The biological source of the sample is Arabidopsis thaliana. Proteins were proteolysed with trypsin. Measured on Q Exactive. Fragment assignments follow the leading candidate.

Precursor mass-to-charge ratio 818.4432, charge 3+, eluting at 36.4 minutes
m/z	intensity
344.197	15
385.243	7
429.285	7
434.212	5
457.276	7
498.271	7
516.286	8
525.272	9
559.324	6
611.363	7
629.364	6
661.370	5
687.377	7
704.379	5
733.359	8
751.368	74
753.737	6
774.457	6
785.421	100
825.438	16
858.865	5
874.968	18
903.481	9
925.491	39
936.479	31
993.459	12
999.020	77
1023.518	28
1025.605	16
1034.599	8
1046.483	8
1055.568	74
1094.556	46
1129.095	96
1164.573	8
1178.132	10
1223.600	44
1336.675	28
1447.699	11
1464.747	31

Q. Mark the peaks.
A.
| m/z | ion |
|---|---|
| 785.421 | y21+++ |
| 1129.095 | y20++ |
| 999.020 | y18++ |
| 1055.568 | y19++ |
| 751.368 | y7 |
| 1094.556 | y11 |
| 1223.600 | y12 |
| 925.491 | y17++ |
| 936.479 | y9 |
| 1464.747 | y14 |
| 1336.675 | y13 |
| 1023.518 | y10 |
| 874.968 | y16++ |
| 825.438 | y15++ |
| 344.197 | b3 |
| 1447.699 | y14-NH3 |
| 525.272 | y5 |
| 733.359 | y7-H2O |
| 429.285 | a4 |
| 687.377 | b6-H2O |
| 457.276 | b4 |
| 559.324 | b9++ |

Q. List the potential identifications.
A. VPFLFTVK[+57.0215]QLEASGKPESFSGK
Chance of being right: 90%